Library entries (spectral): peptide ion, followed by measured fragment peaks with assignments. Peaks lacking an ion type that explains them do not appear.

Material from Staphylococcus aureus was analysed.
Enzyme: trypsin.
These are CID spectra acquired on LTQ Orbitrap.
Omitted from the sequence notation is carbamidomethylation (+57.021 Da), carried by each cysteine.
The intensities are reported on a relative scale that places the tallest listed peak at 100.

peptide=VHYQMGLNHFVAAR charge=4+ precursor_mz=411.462
136.076:1.2[Imm-Y] 228.135:4.7[internal-LN] 237.135:2.2[b2] 246.157:1.1[y2] 252.109:3.2[internal-NH] 264.632:2.9[b4^2+] 309.844:1.6[y8^3+] 310.178:1.6[y8^3+ isotope]
317.194:4.9[y3] 321.639:1.9[b5-NH3^2+] 328.851:4.3[y9^3+] 329.184:4.6[y9^3+ isotope] 330.153:4.2[b5^2+] 350.150:1.7[b6-NH3^2+] 350.699:1.7[y6^2+] 358.664:7.6[b6^2+]
372.531:5.0[y10^3+] 399.207:10.1[y7-NH3^2+] 416.262:1.7[y4] 464.261:26.0[y8^2+] 469.572:1.2[y12^3+] 484.259:1.3[y9-NH3^2+] 492.773:100.0[y9^2+] 528.257:22.9[b4]
558.293:12.0[y10^2+] 563.330:4.8[y5] 614.290:2.4[b10^2+] 659.298:2.4[b5] 699.291:2.4[b6-NH3] 716.318:1.8[b6]
Reliability: almost certain, 99%